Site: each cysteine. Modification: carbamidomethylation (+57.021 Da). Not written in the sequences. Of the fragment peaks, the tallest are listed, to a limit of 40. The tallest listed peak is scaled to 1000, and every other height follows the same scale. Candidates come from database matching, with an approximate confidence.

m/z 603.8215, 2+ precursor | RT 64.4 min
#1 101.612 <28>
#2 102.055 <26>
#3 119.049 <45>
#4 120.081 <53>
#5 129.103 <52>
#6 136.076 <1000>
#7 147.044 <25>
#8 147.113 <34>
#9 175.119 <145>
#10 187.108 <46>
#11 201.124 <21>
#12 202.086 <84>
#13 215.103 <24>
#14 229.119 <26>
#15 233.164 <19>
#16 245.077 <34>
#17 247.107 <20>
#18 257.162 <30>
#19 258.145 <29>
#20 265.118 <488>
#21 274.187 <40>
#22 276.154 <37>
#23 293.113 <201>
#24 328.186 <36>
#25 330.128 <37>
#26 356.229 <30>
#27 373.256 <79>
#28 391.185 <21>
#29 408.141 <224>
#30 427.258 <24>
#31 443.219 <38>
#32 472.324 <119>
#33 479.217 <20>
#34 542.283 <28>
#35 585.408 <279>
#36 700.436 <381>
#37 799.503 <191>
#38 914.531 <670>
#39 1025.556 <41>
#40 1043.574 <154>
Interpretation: YEDVDLVVVR
ID confidence: very strong
Also possible: nothing close
Mods: none
Chemical formula: C54H87N13O18
Calculated monoisotopic mass: 1205.6292 Da
Intensity explained: 89%
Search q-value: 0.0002
Protein match: Isocitrate dehydrogenase NAD-dependent (icd, Q18A33)
Residues: 107-116
Fragment matches:
#1 101.612 <28> ?
#2 102.055 <26> imm. E
#3 119.049 <45> ?
#4 120.081 <53> ?
#5 129.103 <52> ?
#6 136.076 <1000> imm. Y
#7 147.044 <25> ?
#8 147.113 <34> ?
#9 175.119 <145> y1
#10 187.108 <46> internal-DV-CO
#11 201.124 <21> internal-DL-CO
#12 202.086 <84> ?
#13 215.103 <24> internal-DV
#14 229.119 <26> internal-DL
#15 233.164 <19> ?
#16 245.077 <34> internal-ED
#17 247.107 <20> ?
#18 257.162 <30> y2-NH3
#19 258.145 <29> ?
#20 265.118 <488> a2
#21 274.187 <40> y2
#22 276.154 <37> ?
#23 293.113 <201> b2
#24 328.186 <36> internal-VDL
#25 330.128 <37> internal-DVD
#26 356.229 <30> y3-NH3
#27 373.256 <79> y3
#28 391.185 <21> ?
#29 408.141 <224> b3
#30 427.258 <24> internal-VDLV
#31 443.219 <38> ?
#32 472.324 <119> y4
#33 479.217 <20> ?
#34 542.283 <28> ?
#35 585.408 <279> y5
#36 700.436 <381> y6
#37 799.503 <191> y7
#38 914.531 <670> y8
#39 1025.556 <41> y9-H2O
#40 1043.574 <154> y9

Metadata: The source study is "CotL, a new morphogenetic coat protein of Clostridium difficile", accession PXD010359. This one is from Clostridioides difficile 630. Cleaved with trypsin. Instrument = Q Exactive HF; fragmentation = HCD.